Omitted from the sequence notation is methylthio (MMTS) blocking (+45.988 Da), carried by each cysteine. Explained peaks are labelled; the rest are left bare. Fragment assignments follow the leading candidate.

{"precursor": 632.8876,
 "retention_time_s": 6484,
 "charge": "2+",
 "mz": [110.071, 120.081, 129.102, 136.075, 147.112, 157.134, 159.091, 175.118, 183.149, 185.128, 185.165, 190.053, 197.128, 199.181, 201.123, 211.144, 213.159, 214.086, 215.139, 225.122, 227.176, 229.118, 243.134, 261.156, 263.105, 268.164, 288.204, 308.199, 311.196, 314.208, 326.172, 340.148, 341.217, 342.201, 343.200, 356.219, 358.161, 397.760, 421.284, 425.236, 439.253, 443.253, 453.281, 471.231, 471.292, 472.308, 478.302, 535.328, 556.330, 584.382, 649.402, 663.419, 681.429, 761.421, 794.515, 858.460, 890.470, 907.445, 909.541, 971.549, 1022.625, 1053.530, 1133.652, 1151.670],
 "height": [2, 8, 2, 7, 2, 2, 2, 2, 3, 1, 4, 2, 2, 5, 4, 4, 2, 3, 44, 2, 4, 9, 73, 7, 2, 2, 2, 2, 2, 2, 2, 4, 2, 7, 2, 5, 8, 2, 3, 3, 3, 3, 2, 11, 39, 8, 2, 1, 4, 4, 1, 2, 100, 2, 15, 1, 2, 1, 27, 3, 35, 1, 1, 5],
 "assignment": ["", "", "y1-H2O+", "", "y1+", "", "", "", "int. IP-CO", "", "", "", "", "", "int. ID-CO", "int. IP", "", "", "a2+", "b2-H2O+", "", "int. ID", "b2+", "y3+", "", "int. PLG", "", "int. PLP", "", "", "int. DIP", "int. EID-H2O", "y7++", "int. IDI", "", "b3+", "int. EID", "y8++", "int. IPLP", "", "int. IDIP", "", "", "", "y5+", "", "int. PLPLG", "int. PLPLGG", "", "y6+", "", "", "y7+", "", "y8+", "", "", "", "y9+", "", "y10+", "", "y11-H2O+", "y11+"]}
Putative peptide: IEIDIPLPLGGK
Estimated confidence: fairly confident
Mods: none
Molecular formula: C59H101N13O17
Calculated monoisotopic mass: 1263.7438 Da
Mass error: +13.3 ppm
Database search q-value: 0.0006
From protein: Apolipoprotein B-100 (Apob, Q7TMA5)
Species: Rattus norvegicus
Residues whose order the peaks leave open: P8-L9

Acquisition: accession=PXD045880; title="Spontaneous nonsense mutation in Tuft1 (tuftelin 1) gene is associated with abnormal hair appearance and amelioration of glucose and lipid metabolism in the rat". This sample is of Rattus norvegicus origin. Recorded for this sample: strain: BXH6 recombinant inbred; material: liver; genotype: wild type. Protein digestion was performed with trypsin. The fragmentation method was HCD, and the measurements were made on Orbitrap Exploris 480.